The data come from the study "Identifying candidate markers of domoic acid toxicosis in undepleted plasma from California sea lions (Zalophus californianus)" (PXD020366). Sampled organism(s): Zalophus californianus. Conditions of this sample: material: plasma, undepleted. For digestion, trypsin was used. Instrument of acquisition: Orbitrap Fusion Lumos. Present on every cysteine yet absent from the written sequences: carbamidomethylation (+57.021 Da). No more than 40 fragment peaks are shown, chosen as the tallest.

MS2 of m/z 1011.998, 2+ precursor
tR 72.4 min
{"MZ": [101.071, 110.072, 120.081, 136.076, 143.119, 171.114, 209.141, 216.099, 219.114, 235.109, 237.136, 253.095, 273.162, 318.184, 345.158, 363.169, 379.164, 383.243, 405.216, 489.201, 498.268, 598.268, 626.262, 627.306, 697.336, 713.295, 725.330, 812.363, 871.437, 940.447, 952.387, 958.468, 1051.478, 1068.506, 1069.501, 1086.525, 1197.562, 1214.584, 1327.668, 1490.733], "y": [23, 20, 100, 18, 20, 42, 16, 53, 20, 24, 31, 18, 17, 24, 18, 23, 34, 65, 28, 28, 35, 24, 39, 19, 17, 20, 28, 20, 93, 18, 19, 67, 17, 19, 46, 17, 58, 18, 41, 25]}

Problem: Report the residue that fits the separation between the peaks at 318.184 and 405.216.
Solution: The residue mass of serine (S) is 87.032, which matches the gap of 87.032.

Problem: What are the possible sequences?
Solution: VAFSQYLQQSPFEDHVK - high

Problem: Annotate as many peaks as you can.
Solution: imm Q 101.07 | imm H 110.07 | imm F 120.08 | imm Y 136.08 | a2 143.12 | b2 171.11 | internal-HV-CO 209.14 | internal-SQ 216.10 | internal-AF 219.11 | internal-FS 235.11 | internal-HV 237.14 | internal-DH 253.10 | b3 318.18 | internal-FSQ-H2O 345.16 | internal-FSQ 363.17 | internal-SQY 379.16 | y3 383.24 | b4 405.22 | internal-PFED 489.20 | y4 498.27 | internal-PFEDH 626.26 | y5 627.31 | internal-PFEDHV 725.33 | y7 871.44 | y8-H2O 940.45 | y8 958.47 | y9-H2O 1068.51 | y9-NH3 1069.50 | y9 1086.53 | y10-NH3 1197.56 | y10 1214.58 | y11 1327.67 | y12 1490.73

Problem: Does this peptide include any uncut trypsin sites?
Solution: None present.